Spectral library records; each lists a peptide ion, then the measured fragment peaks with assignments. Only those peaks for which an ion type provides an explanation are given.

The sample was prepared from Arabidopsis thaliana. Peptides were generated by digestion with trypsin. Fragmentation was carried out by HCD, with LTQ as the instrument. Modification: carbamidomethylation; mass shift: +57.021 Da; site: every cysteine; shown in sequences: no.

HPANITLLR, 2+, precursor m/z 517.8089
158.0917	19	y1-17
175.1183	69	y1
235.1188	48	b2
258.1446	15	b5-18^2+
283.1393	12	int PAN
288.1440	29	b3-18
449.2776	14	y8^2+
502.3382	14	y4
508.8018	100	parent-18^2+
615.4197	9	y5
729.4656	37	y6
800.4985	48	y7
897.5477	76	y8
Est. probability: 0.99

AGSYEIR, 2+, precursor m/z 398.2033
129.0659	23	b2
136.0751	100	imm Y
158.0915	17	y1-17
175.1181	83	y1
271.1757	11	y2-17
288.2015	61	y2
417.2430	58	y3
580.3066	40	y4
667.3354	40	y5
706.3465	13	y6-18
724.3587	53	y6
Est. probability: 0.99